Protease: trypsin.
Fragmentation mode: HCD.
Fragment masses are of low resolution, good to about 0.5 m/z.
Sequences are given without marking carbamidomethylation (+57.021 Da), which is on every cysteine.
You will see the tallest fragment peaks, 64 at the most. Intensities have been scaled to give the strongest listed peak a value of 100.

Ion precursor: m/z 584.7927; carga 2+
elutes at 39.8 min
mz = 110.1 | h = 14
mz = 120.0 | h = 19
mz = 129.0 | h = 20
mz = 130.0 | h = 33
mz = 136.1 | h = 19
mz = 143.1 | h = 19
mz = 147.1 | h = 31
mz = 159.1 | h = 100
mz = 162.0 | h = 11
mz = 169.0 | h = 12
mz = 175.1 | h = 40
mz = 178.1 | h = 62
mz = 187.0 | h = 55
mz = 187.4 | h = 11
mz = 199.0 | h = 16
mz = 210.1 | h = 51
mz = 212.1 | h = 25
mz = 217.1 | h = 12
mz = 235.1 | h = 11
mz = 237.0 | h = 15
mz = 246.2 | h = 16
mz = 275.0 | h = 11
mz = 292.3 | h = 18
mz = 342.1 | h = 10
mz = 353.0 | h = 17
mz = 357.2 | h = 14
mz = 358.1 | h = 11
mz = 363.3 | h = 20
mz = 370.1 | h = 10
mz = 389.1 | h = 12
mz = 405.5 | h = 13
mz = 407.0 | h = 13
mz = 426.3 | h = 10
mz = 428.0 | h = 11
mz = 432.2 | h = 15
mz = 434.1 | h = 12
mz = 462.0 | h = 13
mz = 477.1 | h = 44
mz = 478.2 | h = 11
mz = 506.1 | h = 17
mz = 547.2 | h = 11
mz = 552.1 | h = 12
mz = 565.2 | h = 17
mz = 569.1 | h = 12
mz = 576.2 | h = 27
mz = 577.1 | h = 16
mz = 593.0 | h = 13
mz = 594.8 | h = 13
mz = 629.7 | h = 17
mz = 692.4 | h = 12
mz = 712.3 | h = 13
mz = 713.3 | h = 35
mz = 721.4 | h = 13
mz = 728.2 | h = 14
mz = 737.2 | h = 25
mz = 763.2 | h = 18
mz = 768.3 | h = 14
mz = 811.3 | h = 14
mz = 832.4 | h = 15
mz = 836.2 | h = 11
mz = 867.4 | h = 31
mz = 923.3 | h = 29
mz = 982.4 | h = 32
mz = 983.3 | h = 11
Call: SVDGPHVACVK
Confidence: firm, 99%
Modifications: only the fixed ones
Elemental formula: C49H81N15O16S
Calculated monoisotopic mass: 1167.5706 Da
Backbone bonds with an ion: 7 of 10
Neutral mass: 1167.571 Da
Specificity: one end was not made by the enzyme
Ions assigned: 110.1 = Imm-H, 129.0 = y1-H2O, 130.0 = y1-NH3, 147.1 = y1, 159.1 = a2, 169.0 = b2-H2O, 187.0 = b2, 246.2 = y2, 357.2 = y6++, 389.1 = y3-NH3, 434.1 = y8++, 477.1 = y4, 478.2 = y4 13C, 692.4 = b7, 713.3 = y6, 763.2 = b8, 867.4 = y8, 923.3 = b9, 982.4 = y9, 983.3 = y9 13C